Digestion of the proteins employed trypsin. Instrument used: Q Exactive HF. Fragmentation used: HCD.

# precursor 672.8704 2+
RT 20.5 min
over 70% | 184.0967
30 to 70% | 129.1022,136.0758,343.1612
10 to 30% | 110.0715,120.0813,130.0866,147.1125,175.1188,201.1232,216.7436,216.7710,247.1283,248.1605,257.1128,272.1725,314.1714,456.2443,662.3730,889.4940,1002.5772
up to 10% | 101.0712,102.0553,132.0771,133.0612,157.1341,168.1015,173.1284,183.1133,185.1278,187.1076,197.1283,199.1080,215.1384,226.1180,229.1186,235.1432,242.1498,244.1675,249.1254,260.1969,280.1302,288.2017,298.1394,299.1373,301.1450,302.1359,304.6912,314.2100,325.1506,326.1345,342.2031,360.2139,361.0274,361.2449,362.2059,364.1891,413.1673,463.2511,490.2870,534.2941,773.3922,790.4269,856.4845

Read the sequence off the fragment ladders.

The precursor, m/z 672.8704 with charge state 2+, has neutral mass 1343.726 Da.

y ladder (C-terminus first), start = water + proton (19.018):
y1 147.1125: +128.0947 = K
y2 248.1605: +101.0480 = T
y3 361.2449: +113.0844 = L/I
y4 490.2870: +129.0421 = E
y6 662.3730: +172.0860 = perhaps A + T (order unknown)
y7 790.4269: +128.0539 = Q
y8 889.4940: +99.0671 = V
y9 1002.5772: +113.0832 = L/I
Last y ion to MH+: 342.16 = an unread stretch

b series, read from the N-terminus, starting from a proton (1.007):
b ion 343.1612: +342.1539 = an unread stretch
b ion 456.2443: +113.0831 = L/I

The steps fix <342.1539>LVQ<172.0860>ELTK, where a mass stands for residues that they leave open. Leu and Ile weigh the same, so both are written L.

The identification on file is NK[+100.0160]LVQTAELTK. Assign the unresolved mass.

342.1539 = NK[+100.0160] (calculated 342.154)
172.0860 = TA (calculated 172.085)
The whole peptide comes to 1343.730 Da, against 1343.726 measured.

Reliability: very strong, 99%
Assignments:
immonium Q 101.0712
immonium E 102.0553
y(1)-H2O+ 129.1022
y(1)-NH3+ 130.0866
y(1)+ 147.1125
y(2)+ 248.1605
int TAE 302.1359
int AEL 314.1714
b(2)-H2O+ 325.1506
b(2)-NH3+ 326.1345
b(2)+ 343.1612
y(3)+ 361.2449
b(3)+ 456.2443
y(4)+ 490.2870
y(6)+ 662.3730
y(7)+ 790.4269
y(8)+ 889.4940
y(9)+ 1002.5772